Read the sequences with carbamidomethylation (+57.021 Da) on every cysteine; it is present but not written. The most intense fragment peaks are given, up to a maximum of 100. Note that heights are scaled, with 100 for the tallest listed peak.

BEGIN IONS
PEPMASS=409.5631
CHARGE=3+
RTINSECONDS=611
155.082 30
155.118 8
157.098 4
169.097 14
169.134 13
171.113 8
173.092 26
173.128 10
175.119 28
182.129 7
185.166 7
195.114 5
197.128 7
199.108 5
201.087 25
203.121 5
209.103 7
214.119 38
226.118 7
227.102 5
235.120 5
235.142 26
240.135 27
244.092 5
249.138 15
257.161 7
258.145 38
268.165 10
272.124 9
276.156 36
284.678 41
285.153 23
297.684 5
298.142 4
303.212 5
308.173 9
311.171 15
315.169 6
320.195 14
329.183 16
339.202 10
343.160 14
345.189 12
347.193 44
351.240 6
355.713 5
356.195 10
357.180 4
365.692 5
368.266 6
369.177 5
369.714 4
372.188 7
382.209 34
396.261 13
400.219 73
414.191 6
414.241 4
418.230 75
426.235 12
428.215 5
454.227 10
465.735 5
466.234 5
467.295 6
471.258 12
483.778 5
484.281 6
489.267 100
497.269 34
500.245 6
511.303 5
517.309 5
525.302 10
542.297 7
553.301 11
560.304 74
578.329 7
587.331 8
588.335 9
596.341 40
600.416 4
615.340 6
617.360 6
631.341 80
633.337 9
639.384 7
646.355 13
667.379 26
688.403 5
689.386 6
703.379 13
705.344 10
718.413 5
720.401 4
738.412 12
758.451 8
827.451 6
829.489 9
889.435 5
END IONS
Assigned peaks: 169.10 (AP internal), 171.11 (b2), 173.09 (AE-CO internal), 201.09 (AE internal), 214.12 (AAA internal), 240.14 (APA internal), 258.15 (y2-H2O), 272.12 (AAE internal), 276.16 (y2), 311.17 (APAA internal), 329.18 (y3-H2O), 343.16 (AAAE internal), 347.19 (y3), 369.71 (b8++), 382.21 (PAAAA internal), 400.22 (y9++), 418.23 (y4), 426.24 (EKAP internal), 471.26 (y5-H2O), 489.27 (y5), 542.30 (y6-H2O), 560.30 (y6), 596.34 (b6), 631.34 (y7), 639.38 (a7), 667.38 (b7), 720.40 (b8-H2O), 738.41 (b8)
Rank 1: AVEKAPAAAAAEK 95%; AVEKPAAAAAAEK 5%
The peaks leave doubt about the order of one residue pair.
Modified residues: none
Chemical formula: C53H91N15O18
Calculated mass: 1225.6667 Da
Precursor mass error: +0.7 ppm
Matched intensity: 57%
Bond coverage: 8 of 12
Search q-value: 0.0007
Precursor neutral mass: 1225.667 Da
Order not fixed by the main ion series: A1-V2, E3-K4, A5-P6, E12-K13

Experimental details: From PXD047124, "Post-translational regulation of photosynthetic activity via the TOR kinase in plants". The sample comes from Nicotiana benthamiana. Sample conditions: material: leaf; treatment: AZD-8055 (TOR inhibitor); dose: 10 µM. Protein digestion was performed with trypsin. Note that the data were acquired on Q Exactive with HCD fragmentation.